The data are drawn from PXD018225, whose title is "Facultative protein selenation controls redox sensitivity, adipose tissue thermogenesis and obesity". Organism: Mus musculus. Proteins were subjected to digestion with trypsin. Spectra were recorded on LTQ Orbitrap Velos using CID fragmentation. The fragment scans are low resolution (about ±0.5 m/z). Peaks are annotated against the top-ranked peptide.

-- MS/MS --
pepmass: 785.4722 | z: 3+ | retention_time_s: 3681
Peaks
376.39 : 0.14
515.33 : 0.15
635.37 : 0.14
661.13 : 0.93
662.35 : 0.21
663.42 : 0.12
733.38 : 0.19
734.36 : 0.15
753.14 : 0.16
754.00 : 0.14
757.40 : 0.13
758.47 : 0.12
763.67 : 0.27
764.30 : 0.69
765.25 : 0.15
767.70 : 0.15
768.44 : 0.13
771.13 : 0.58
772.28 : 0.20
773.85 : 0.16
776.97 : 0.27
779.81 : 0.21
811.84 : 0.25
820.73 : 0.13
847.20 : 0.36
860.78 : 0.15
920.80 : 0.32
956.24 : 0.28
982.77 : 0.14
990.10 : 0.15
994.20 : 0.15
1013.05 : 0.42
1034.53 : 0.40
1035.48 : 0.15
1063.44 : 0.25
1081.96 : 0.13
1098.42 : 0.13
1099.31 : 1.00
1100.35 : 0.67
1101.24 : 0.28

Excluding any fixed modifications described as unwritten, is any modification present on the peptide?
Yes, a TMT 6/10/11-plex tag on the N-terminus, a TMT 6/10/11-plex tag on K12 and a TMT 6/10/11-plex tag on K16.

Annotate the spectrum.
376.39 is y1, 515.33 is b3, 635.37 is y4, 661.13 is y8²⁺, 733.38 is b5, 768.44 is y10²⁺, 779.81 is parent-H2O³⁺, 811.84 is y11²⁺, 847.20 is y12²⁺, 860.78 is b12²⁺, 920.80 is y13²⁺, 956.24 is y14²⁺, 990.10 is b15²⁺, 1013.05 is y15²⁺, 1034.53 is b8, 1035.48 is b8 13C

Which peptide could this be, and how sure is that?
(+229.16)-TLAFASVDLTNK(+229.16)TTGK(+229.16) [0.99]

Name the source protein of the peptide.
Acyl-coenzyme A thioesterase 13 (Acot13, Q9CQR4), residues 112 to 127.